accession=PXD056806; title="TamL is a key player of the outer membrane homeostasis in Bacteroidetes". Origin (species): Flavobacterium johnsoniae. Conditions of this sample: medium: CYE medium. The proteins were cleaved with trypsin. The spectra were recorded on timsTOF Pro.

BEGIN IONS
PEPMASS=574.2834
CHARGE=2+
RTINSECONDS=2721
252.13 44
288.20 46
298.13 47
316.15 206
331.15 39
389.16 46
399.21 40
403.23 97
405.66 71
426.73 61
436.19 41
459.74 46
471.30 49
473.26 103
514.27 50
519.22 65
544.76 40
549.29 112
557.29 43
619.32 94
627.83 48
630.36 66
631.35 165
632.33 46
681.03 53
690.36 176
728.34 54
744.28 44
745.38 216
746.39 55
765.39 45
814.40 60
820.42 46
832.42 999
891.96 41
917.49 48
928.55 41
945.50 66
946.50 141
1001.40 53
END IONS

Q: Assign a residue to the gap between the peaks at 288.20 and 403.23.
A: It works out to 115.03, which fits aspartate (D) (residue mass 115.03).

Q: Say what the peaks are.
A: y7 832.42, y6 745.38, b3 316.15, y8(2+) 473.26, y3 403.23, y5 630.36, y8 945.50, y7-18 814.40, y2 288.20

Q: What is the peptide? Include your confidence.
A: SDISDNLDLR
Posterior probability: 0.99

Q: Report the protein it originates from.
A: DUF3300 domain-containing protein (BKM63_23170, A0A1J7CDX0), residues 31 to 40 (not unique: other genes encoding it, 1).

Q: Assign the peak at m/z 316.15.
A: m/z 316.15 = b3; the first 3 residues (SDI), charge 1+.

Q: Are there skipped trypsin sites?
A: It has none.

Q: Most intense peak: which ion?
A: m/z 832.42 is y7: the last 7 residues (SDNLDLR), charge 1+.